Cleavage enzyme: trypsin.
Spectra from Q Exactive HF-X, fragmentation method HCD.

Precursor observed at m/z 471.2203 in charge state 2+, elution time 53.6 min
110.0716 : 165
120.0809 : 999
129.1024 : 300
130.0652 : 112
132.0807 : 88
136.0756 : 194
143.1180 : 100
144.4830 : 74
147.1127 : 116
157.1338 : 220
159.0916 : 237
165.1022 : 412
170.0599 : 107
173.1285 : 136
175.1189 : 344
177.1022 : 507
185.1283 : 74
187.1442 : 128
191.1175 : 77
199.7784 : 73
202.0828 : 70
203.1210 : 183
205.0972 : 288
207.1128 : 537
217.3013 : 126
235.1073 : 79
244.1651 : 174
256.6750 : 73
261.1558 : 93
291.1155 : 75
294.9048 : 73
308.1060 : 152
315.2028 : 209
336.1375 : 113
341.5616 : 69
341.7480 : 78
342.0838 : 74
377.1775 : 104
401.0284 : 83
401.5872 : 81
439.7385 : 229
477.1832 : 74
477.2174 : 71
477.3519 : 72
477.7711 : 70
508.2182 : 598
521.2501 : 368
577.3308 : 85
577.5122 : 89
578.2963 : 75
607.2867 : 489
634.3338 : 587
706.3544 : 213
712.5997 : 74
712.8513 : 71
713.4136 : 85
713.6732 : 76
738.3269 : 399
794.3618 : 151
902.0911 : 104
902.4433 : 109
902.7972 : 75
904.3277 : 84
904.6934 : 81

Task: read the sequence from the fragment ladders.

The precursor is at m/z 471.2203, its charge is 2+, and its neutral mass is 940.426 Da.

Take water plus a proton (19.018) as the start and read the y series from the C-terminus:
y1 175.1189: +156.1011 = R
y ion 521.2501: +346.1312 = a stretch that the mass alone does not identify
y ion 634.3338: +113.0837 = L/I
y ion 794.3618: +160.0280 = C(+57.02)
Spacing between the final y ion and MH+: 147.07 = F

The b-ion series, read from the N-terminus, with a start of 1.007 (one proton):
b2 308.1060: +307.0987 = a gap, perhaps C(+57.02) + F
b4 508.2182: +200.1122 = a gap, perhaps L/I + S, or T + V
Last b ion to MH+ minus water: 415.20 = a stretch that the mass alone does not identify

The complement of y 521.2501 lies 87.03 from b 508.2182: S
The complement of y 175.1189 lies 259.10 from b 508.2182: a gap, perhaps C(+57.02) + V, or M + Q

So far the sequence reads FC(cam)LS(259.10 Da)R, with masses in place of the unread parts. L stands for leucine or isoleucine, which have the same mass.

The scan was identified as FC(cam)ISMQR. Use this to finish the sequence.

259.10: MQ, 259.099 by calculation
Its calculated mass is 940.426 Da, and the precursor gives 940.426.

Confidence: confident, 98%
Assigned peaks: y1 at 175.1189, y4 at 521.2501, y5 at 634.3338, y6 at 794.3618, b2 at 308.1060, b4 at 508.2182, F immonium at 120.0809
Likely also present: GFMVMSDR (2+), giving b2 at 205.0972, b3 at 336.1375, y3 at 377.1775, y5 at 607.2867, y6 at 738.3269